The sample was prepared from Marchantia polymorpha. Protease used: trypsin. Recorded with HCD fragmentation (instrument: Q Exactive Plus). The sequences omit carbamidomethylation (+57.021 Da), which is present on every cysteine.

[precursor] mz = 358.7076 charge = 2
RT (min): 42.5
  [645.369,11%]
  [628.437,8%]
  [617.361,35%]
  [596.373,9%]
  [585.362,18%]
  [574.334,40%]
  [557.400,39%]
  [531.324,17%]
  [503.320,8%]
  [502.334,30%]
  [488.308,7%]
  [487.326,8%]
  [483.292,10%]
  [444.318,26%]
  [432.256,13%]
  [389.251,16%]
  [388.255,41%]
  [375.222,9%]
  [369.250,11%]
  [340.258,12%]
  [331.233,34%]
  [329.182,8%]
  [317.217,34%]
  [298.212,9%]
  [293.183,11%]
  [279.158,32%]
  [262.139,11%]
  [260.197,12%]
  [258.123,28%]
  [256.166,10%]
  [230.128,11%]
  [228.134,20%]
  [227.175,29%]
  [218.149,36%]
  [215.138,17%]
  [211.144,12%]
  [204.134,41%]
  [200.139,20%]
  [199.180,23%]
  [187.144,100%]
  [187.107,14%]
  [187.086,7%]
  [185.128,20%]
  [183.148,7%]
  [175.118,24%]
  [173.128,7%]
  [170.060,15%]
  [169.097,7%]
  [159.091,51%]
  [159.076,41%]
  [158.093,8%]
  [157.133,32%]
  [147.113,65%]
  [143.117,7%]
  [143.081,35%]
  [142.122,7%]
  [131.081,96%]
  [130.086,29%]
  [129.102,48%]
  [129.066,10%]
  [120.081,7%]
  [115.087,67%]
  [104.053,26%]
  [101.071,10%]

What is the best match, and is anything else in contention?
AAWALGK, 0.99

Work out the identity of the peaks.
{"115.087": "a2", "147.113": "y1", "159.091": "imm(W)", "129.102": "y1-H2O", "204.134": "y2", "388.255": "y4", "574.334": "y5", "143.081": "b2", "317.217": "y3", "279.158": "y5-NH3(2+)", "130.086": "y1-NH3", "187.107": "y2-NH3", "645.369": "y6"}

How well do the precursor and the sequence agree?
From the calculated m/z, 358.7081, an error of -1.5 ppm follows.

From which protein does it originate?
TOG domain-containing protein (Mp_6g12110, A0AAF6BR48), residues 2338 to 2344; number of other genes with the same peptide: 1.

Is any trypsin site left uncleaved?
Missed cleavages: none.